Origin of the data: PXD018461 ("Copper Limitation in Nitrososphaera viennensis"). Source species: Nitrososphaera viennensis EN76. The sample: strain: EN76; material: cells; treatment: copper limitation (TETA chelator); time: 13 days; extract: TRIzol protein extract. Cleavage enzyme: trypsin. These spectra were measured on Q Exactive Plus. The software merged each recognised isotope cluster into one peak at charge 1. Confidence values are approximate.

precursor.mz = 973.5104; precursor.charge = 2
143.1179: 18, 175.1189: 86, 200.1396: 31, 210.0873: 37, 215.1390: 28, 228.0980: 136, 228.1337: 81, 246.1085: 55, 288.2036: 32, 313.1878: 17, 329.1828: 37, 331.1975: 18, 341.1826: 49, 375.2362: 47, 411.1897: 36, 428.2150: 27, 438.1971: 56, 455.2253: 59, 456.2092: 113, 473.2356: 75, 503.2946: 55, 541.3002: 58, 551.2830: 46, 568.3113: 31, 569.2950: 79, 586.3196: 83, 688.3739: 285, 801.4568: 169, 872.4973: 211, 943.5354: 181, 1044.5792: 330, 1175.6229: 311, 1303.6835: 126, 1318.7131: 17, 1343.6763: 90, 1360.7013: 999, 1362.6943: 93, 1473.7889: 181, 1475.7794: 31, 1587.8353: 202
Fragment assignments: y1 at 175.1189 | y2 at 288.2036 | y3 at 375.2362 | y4 at 503.2946 | y6 at 688.3739 | y7 at 801.4568 | y8 at 872.4973 | y9 at 943.5354 | y10 at 1044.5792 | y11 at 1175.6229 | y12 at 1303.6835 | y13 at 1360.7013 | y14 at 1473.7889 | y15 at 1587.8353 | b3 at 246.1085 | b5 at 473.2356 | b6 at 586.3196 | y13-NH3 at 1343.6763 | b3-H2O at 228.0980 | b4-H2O at 341.1826 | b5-H2O at 455.2253 | b5-NH3 at 456.2092 | b6-H2O at 568.3113 | b6-NH3 at 569.2950 | internal-LN-CO at 200.1396 | internal-TL at 215.1390 | internal-LN at 228.1337 | internal-AALG at 313.1878 | internal-TLN at 329.1828
Best match: GSTLNIGQMTAALGQQSIR (confidence 0.99)
Modifications: none | Error: +0.6 ppm | Share of listed intensity explained: 91% | Bond coverage: 15 of 18 | Species: Nitrososphaera viennensis | Observed mass: 1945.006 Da | Order taken from the database: G1-T3, G14-Q15